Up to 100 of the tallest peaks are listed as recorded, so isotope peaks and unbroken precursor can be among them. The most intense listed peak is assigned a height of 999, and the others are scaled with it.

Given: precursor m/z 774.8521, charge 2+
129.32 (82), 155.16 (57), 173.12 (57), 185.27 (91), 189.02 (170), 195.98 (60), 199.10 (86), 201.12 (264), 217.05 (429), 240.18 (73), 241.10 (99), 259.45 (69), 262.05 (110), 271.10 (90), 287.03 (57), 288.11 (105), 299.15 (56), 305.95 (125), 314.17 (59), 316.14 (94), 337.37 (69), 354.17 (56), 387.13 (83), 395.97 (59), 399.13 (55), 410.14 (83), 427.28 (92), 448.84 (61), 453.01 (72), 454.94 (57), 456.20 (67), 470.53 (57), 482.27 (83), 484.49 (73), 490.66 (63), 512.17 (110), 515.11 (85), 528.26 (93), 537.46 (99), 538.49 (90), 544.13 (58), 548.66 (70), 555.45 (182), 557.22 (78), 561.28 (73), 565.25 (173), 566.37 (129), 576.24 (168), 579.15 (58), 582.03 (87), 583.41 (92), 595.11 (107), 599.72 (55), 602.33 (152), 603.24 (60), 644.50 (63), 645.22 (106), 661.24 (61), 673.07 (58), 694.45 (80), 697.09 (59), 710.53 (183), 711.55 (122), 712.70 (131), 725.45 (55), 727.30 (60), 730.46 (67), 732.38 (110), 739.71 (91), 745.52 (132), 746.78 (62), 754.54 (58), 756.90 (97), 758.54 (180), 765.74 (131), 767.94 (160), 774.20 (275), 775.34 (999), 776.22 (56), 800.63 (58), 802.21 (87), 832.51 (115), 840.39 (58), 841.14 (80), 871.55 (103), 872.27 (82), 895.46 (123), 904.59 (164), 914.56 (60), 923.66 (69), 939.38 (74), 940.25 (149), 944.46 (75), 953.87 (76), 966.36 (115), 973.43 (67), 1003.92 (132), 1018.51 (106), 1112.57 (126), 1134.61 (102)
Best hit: AGIGQGVQETGGGMSEA
Assignment confidence: confident, 99%
Formula: C61H101N19O26S; Calculated monoisotopic mass: 1547.6886 Da; Mass error: +0.7 ppm; Share of listed intensity explained: 13%; Cleavages seen: 6 of 16; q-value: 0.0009; Taxon: Methylorubrum extorquens; Residues the ladder does not order: A1-G4, G6-V7, Q8-E9, T10-G13, S15-A17
Marked peaks:
  565.25 b(7)-H2O
  765.74 prec-H2O^2
  1112.57 b(13)
  305.95 y(3)
  966.36 y(10)
  288.11 y(3)-H2O
  427.28 b(5)
  583.41 b(7)
  271.10 a(4)
  410.14 b(5)-NH3
  694.45 b(8)-NH3
  456.20 a(6)
  840.39 b(9)
  299.15 b(4)

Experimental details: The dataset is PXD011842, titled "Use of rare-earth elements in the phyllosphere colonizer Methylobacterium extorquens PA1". Derived from Methylorubrum extorquens PA1. Recorded for this sample: strain: PA1; material: bacterial cells; setting: in planta (Arabidopsis thaliana phyllosphere). The digestion used trypsin. Acquisition details: instrument Orbitrap Fusion, fragmentation HCD. MS2 resolution: low (0.5 m/z tolerance).